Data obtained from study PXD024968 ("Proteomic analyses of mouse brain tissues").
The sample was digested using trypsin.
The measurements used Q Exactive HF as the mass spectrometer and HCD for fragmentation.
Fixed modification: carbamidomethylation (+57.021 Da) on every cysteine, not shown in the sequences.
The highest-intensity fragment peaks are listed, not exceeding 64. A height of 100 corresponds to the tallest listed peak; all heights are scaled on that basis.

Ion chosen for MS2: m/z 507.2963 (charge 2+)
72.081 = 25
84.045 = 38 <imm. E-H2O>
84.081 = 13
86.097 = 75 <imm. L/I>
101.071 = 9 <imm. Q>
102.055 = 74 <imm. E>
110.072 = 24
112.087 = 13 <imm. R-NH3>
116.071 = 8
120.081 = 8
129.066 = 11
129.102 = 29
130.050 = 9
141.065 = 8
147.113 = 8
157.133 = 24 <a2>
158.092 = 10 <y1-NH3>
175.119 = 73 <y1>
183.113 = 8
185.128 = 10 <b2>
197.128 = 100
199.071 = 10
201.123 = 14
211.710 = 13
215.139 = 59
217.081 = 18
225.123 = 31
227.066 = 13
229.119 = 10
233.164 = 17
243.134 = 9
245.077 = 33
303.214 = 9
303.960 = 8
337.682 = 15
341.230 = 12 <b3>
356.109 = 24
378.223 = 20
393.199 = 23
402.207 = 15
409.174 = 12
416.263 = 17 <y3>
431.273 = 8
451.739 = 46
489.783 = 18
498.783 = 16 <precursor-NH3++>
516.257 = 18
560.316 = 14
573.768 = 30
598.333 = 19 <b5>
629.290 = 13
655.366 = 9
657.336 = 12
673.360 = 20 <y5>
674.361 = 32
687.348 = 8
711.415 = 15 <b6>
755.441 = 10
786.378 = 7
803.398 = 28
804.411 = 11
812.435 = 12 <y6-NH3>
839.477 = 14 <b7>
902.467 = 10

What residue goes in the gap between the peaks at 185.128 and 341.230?
The separation is 156.102, consistent with arginine (R) at residue mass 156.101.

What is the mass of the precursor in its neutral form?
In daltons, 1012.578, from (m/z − 1.00728) × 2.

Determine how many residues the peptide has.
Number of residues: 8.

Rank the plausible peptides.
- ALRQELQR, probability 99%

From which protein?
Pre-B-cell leukemia transcription factor-interacting protein 1 (Pbxip1, Q3TVI8), residues 393 to 400.

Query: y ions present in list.
y1, y3 and y5.

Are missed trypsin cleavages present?
Total missed: 1 (after R3).

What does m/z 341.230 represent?
The peak at m/z 341.230 is b3: the first 3 residues (ALR), charge 1+.